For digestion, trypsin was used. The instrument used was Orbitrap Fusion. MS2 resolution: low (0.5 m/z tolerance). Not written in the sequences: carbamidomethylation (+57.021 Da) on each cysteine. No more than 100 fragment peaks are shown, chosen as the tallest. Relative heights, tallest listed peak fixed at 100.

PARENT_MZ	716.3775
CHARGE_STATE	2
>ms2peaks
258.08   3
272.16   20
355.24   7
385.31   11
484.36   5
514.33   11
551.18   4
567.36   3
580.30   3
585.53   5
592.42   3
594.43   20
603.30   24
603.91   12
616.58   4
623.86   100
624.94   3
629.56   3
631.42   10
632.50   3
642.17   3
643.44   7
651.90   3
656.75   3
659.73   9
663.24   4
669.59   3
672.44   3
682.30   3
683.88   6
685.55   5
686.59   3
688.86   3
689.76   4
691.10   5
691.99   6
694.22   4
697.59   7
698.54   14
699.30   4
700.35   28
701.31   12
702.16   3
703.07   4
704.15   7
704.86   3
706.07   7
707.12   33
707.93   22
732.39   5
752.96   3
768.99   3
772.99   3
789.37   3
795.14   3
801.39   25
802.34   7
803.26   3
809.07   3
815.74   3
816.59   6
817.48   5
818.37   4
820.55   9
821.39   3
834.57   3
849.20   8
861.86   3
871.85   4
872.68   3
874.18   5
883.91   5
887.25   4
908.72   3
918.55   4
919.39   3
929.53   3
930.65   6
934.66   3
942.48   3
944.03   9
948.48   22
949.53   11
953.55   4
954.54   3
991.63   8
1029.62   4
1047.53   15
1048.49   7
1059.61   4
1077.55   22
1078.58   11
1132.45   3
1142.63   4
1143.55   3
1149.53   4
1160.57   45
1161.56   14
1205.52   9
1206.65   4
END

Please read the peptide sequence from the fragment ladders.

Neutral precursor mass: 1430.740 Da, from m/z 716.3775 at charge 2+.

y ions in order from the C-terminus, measured from water plus a proton (19.018):
y2 272.16: +253.14 = tentatively P + R, order unknown
y3 385.31: +113.15 = L/I
y4 514.33: +129.02 = E
y5 643.44: +129.11 = E
y6 700.35: +56.91 = G
y7 801.39: +101.04 = T
y8 948.48: +147.09 = F
y9 1077.55: +129.07 = E
y10 1205.52: +127.97 = K/Q
From: last y ion; to: whole peptide (MH+); difference: 226.23 = tentatively E + P, or L/I + L/I, order unknown

b series, N-terminal residue first, counted from a proton (1.007):
b(n) 355.24: +354.23 = residues left unassigned
b(n) 484.36: +129.12 = E
b(n) 631.42: +147.06 = F
b(n) 732.39: +100.97 = T
b(n) 789.37: +56.98 = G
b(n) 918.55: +129.18 = E
b(n) 1047.53: +128.98 = E
b(n) 1160.57: +113.04 = L/I
Final b -> MH+ less water: 253.17 = tentatively P + R, order unknown

So far the sequence reads <gap 226.23>(K/Q)EFTGEEL<gap 253.14>, with masses in place of the unread parts. Leu and Ile weigh the same, so both are written L.

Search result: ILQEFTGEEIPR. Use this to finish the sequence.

- IL: calculated 226.168, observed 226.23
- PR: calculated 253.154, observed 253.14
Whole peptide: calculated 1430.741 Da, measured 1430.740.

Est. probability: 99%
Assignments:
- 1160.57: b10
- 707.12: p-H2O 2+
- 700.35: y6
- 801.39: y7
- 603.30: a5 or y10 2+
- 948.48: y8
- 1077.55: y9
- 594.43: y10-H2O 2+
- 272.16: y2
- 1047.53: b9
- 1161.56: b10 13C
- 701.31: y6 13C
- 514.33: y4
- 1078.58: y9 13C
- 385.31: y3
- 949.53: y8 13C
- 631.42: b5
- 1205.52: y10
- 802.34: y7 13C
- 1048.49: b9 13C
- 643.44: y5
- 355.24: b3
- 484.36: b4
- 732.39: b6
- 1206.65: y10 13C
- 1142.63: b10-H2O
- 918.55: b8
- 1059.61: y9-H2O
- 632.50: b5 13C
- 789.37: b7